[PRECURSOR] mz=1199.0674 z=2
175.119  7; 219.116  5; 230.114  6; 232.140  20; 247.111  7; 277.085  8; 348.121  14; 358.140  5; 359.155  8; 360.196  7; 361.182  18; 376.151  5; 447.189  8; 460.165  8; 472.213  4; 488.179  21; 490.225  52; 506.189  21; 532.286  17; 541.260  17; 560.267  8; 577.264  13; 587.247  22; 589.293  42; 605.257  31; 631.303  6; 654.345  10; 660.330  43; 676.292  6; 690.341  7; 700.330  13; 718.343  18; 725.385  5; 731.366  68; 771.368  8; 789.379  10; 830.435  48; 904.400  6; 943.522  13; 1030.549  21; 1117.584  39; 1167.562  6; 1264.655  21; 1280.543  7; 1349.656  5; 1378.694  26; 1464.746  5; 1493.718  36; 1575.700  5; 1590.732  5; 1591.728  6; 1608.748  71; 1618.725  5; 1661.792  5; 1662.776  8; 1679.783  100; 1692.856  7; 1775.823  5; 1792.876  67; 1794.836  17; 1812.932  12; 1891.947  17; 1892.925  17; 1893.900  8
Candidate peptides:
#1 SAAEM[Oxidation]VLADDNFSSIVAAVEEGR | 99%
Modified residues: oxidation on M5 | Formula: C100H161N27O39S | Calculated monoisotopic mass: 2396.1166 Da | Matched intensity: 86% | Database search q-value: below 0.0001 | Protein match: Calcium-transporting ATPase (100113791, A0A7M7T782) | Organism: Nasonia vitripennis | Measured neutral mass: 2396.120 Da
Explained peaks:
175.119	y1
219.116	int. M[Oxidation]V-CO
230.114	b3
232.140	y2
247.111	int. M[Oxidation]V
277.085	int. EM[Oxidation]
348.121	int. AEM[Oxidation]
358.140	int. EM[Oxidation]V-H2O
359.155	b4
360.196	int. M[Oxidation]VL
361.182	y3
376.151	int. EM[Oxidation]V
447.189	int. AEM[Oxidation]V
472.213	y4-H2O
488.179	b5-H2O
490.225	y4
506.189	b5
541.260	b6-CH4SO
577.264	a6
587.247	b6-H2O
589.293	y5
605.257	b6
654.345	b7-CH4SO
660.330	y6
700.330	b7-H2O
718.343	b7
725.385	b8-CH4SO
731.366	y7
771.368	b8-H2O
789.379	b8
830.435	y8
904.400	b9
943.522	y9
1030.549	y10
1117.584	y11
1264.655	y12
1280.543	b12
1378.694	y13
1493.718	y14
1590.732	y15-H2O
1591.728	y15-NH3
1608.748	y15
1679.783	y16
1792.876	y17
1891.947	y18

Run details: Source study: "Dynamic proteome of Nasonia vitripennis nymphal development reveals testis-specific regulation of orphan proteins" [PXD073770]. organism=Nasonia vitripennis. Digest: trypsin. The instrument in this experiment was Q Exactive HF.